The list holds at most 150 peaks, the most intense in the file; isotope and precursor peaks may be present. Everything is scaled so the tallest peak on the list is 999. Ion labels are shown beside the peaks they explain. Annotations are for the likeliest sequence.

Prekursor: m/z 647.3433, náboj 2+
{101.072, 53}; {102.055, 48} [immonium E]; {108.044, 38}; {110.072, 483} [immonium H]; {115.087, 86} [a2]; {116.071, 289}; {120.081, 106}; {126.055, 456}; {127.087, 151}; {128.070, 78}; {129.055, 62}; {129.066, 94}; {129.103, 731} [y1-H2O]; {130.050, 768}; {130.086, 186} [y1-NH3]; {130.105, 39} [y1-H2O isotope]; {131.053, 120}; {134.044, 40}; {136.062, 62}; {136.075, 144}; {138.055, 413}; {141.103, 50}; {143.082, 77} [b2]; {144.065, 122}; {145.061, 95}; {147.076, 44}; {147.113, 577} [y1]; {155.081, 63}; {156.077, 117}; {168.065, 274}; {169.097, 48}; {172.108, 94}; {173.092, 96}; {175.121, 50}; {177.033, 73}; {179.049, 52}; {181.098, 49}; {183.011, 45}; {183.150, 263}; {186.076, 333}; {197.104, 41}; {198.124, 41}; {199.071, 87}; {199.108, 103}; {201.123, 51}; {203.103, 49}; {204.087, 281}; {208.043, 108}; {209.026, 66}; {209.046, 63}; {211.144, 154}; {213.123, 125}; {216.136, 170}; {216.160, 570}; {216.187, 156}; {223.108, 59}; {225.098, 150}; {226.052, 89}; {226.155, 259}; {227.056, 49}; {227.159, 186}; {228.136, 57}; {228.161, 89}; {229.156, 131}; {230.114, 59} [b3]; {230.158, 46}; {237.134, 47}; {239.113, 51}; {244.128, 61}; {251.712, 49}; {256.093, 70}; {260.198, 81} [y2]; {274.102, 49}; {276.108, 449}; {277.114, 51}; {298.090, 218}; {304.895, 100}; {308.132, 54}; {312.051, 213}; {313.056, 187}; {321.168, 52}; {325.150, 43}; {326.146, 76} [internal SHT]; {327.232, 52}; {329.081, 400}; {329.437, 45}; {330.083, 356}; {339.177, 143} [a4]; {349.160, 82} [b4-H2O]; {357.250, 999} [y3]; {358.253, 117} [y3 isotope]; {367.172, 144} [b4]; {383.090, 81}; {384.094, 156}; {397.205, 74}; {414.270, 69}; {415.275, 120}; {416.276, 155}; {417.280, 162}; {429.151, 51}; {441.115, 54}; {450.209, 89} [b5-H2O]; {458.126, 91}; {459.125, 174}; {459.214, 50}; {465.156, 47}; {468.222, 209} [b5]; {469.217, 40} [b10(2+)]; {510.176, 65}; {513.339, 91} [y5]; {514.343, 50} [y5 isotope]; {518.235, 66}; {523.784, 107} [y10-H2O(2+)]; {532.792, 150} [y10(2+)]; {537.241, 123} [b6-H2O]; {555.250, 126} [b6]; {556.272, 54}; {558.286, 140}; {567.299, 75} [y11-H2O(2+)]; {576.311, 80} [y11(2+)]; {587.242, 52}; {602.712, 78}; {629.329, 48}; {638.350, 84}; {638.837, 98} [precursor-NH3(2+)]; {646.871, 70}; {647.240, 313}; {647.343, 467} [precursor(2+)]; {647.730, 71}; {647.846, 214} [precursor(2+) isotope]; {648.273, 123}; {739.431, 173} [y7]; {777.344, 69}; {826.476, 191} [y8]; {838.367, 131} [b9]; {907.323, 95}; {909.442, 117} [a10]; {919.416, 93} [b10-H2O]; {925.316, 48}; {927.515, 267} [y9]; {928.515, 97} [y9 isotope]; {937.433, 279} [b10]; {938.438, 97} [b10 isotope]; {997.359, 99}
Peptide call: AASHTSPEGVPIK - firm
Mods: none | Formula: C56H92N16O19 | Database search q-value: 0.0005 | Observed mass: 1292.672 Da | Order taken from the database: P7-E8

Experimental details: The sample comes from Hermetia illucens. Sample conditions: material: whole larvae; time: fifth-instar larvae, 24 h after challenge; treatment: untreated control; extract: 8 M urea lysate, ultrafiltration filtrate (peptides). Keep in mind that nobody digested this sample with a protease before measuring it. Mass spectrometer Q Exactive HF-X, fragmentation HCD.